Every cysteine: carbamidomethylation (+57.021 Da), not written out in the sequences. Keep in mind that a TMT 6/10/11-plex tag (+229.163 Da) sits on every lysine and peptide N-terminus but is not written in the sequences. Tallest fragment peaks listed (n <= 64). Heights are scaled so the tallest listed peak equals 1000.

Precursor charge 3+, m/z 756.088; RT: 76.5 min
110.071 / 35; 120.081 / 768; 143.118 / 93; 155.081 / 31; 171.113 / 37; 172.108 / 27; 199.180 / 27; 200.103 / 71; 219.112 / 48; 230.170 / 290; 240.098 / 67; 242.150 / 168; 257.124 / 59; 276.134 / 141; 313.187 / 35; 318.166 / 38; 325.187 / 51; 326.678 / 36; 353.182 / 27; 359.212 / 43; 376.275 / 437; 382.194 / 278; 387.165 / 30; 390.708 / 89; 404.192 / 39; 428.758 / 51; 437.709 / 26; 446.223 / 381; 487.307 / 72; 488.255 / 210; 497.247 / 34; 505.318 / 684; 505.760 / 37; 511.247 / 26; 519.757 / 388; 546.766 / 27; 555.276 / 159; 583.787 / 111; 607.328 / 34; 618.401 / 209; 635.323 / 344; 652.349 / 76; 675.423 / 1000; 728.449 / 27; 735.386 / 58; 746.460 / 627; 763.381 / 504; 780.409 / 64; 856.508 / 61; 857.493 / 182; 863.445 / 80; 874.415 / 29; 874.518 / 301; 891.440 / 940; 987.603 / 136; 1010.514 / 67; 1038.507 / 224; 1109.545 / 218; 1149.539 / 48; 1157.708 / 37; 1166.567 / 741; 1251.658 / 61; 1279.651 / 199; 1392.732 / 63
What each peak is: 376.275 -> y_1 +K | 505.318 -> y_2 +E | 618.401 -> y_3 +I | 675.423 -> y_4 +G | 746.460 -> y_5 +A | 874.518 -> y_6 +Q | 987.603 -> y_7 +L | 1157.708 -> y_9 +GL | 359.212 -> b_1 +E | 488.255 -> b_2 +E | 635.323 -> b_3 +F | 763.381 -> b_4 +Q | 891.440 -> b_5 +Q | 1038.507 -> b_6 +F | 1109.545 -> b_7 +A | 1166.567 -> b_8 +G | 1279.651 -> b_9 +L | 1392.732 -> b_10 +L | 487.307 -> y_2-H2O | 728.449 -> y_5-H2O | 856.508 -> y_6-H2O | 857.493 -> y_6-NH3 | 428.758 -> y_6-H2O 2+ | 874.415 -> b_5-NH3 | 1149.539 -> b_8-NH3 | 607.328 -> a_3 | 735.386 -> a_4 | 863.445 -> a_5 | 1010.514 -> a_6 | 1251.658 -> a_9 | 143.118 -> int GL-CO | 171.113 -> int GL | 172.108 -> int QA-CO | 200.103 -> int QA | 219.112 -> int FA | 242.150 -> int LQ | 257.124 -> int QQ | 276.134 -> int FQ | 313.187 -> int LQA | 404.192 -> int FQQ | 120.081 -> imm(F) | 230.170 -> whole tag
Interpretation: EEFQQFAGLLQAGIEK [very strong]
Modified residues: only the fixed ones; Calculated monoisotopic mass: 2265.2411 Da; Explained intensity: 82%; Source protein: Quinone oxidoreductase (Cryz, P47199); Residues: 279-294; Species: Mus musculus; Observed mass: 2265.242 Da; Residues whose order the peaks leave open: none

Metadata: Source organism: Mus musculus. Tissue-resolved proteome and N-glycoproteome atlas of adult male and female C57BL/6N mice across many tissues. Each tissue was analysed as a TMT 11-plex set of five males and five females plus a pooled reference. Proteins were proteolysed with trypsin. Precursors were fragmented using HCD; instrument: Orbitrap Exploris 240.